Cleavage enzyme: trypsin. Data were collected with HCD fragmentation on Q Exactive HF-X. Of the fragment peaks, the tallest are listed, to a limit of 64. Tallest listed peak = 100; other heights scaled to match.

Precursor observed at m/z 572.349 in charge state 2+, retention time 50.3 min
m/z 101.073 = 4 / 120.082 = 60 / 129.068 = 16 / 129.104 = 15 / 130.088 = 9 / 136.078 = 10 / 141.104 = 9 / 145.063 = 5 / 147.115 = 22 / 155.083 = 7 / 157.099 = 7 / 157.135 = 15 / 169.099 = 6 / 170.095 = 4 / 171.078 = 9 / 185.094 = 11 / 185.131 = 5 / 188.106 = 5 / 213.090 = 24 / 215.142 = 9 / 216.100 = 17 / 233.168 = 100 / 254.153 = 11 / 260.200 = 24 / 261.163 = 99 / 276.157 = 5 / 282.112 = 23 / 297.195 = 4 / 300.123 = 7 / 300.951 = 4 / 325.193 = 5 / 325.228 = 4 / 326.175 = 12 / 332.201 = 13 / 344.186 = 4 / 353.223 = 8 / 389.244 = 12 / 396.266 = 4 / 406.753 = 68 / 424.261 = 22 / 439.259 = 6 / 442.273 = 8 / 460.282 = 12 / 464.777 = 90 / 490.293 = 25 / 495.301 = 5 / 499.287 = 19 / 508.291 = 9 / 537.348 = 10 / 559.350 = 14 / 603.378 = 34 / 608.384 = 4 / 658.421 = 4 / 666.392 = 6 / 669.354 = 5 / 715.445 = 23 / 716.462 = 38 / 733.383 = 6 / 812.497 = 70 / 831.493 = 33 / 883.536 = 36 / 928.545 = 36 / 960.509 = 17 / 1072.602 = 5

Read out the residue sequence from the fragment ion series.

The uncharged mass of the precursor at m/z 572.349 (2+) is 1142.683 Da.

The y series is read from the C-terminus and starts from water plus a proton (19.018):
y1 147.115: +128.097 = K
y2 276.157: +129.042 = E
y3 389.244: +113.087 = L/I
y4 460.282: +71.038 = A
y5 559.350: +99.068 = V
y6 658.421: +99.071 = V
y7 715.445: +57.024 = G
y8 812.497: +97.052 = P
y9 883.536: +71.039 = A
The last y ion falls 260.15 short of MH+, which corresponds to a gap that could be F + L/I

With a proton (1.007) as the starting point, the b ladder from the N-terminus reads:
b2 261.163: +260.156 = a gap that could be F + L/I
b3 332.201: +71.038 = A

These steps get as far as (260.156 Da)APGVVALEK, leaving the gaps open. Mass does not tell L from I, so L stands for either.

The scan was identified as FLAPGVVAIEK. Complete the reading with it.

260.156 Da is FL, whose residues add up to 260.152.
Whole peptide: calculated 1142.670 Da, measured 1142.683.

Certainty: 99%
Peak identities: immonium F (120.082), y(1)-H2O (129.104), y(1)-NH3 (130.088), internal-AP-CO (141.104), y(1) (147.115), internal-PG (155.083), internal-GV (157.099), internal-LA-CO (157.135), internal-AP (169.099), internal-LA (185.131), a(2) (233.168), internal-PGV (254.153), b(2) (261.163), y(2) (276.157), internal-APGV (325.193), b(3) (332.201), internal-PGVV (353.223), y(3) (389.244), y(8)++ (406.753), internal-PGVVA (424.261), y(9)++ (442.273), y(4) (460.282), internal-PGVVAI (537.348), y(5) (559.350), y(6) (658.421), y(7) (715.445), y(8) (812.497), y(9) (883.536)
Apparently also in the isolation window: AGSPDILTELK (2+, m/z 572.33): b(2) (129.068), b(3) (216.100), y(2) (260.200), y(4) (490.293), y(5) (603.378), y(6) (716.462), y(7) (831.493), y(8) (928.545), y(10) (1072.602)